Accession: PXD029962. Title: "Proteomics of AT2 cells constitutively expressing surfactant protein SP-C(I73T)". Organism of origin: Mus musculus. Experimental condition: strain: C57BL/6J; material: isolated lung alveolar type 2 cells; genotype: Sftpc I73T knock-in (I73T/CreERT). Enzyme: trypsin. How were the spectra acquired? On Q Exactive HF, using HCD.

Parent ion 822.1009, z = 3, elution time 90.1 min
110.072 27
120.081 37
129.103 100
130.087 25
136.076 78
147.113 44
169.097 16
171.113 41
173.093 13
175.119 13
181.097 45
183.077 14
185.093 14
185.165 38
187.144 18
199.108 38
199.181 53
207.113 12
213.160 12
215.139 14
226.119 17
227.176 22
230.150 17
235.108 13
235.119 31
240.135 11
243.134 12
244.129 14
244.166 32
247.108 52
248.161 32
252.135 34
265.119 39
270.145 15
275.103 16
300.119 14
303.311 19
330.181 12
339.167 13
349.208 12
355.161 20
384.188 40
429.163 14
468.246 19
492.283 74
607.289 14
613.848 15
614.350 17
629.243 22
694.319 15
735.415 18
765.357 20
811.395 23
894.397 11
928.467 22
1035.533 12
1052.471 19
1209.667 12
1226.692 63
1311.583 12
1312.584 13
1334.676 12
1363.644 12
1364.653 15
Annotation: 147.113 y_1, 248.161 y_2, 492.283 y_4, 1226.692 y_11, 613.848 y_11++, 227.176 b_2, 1035.533 b_20++, 129.103 y_1-H2O, 130.087 y_1-NH3, 230.150 y_2-H2O, 1209.667 y_11-NH3, 928.467 b_18-H2O++, 199.181 a_2, 252.135 int. PPG, 270.145 int. PTA, 300.119 int. PSD, 384.188 int. PTAN, 429.163 int. PSDE, 629.243 int. PSDEAE, 120.081 imm. F, 614.350 y_11++ iso1
Proposed peptide: LLPTANPSDEAEPPGRVEVPFTK [0.90]
Modified residues: none
Mass error: +6.6 ppm
Backbone bonds with an ion: 6 of 22
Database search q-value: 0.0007
Precursor neutral mass: 2463.281 Da
Order taken from the database: P3-E12, P13-V19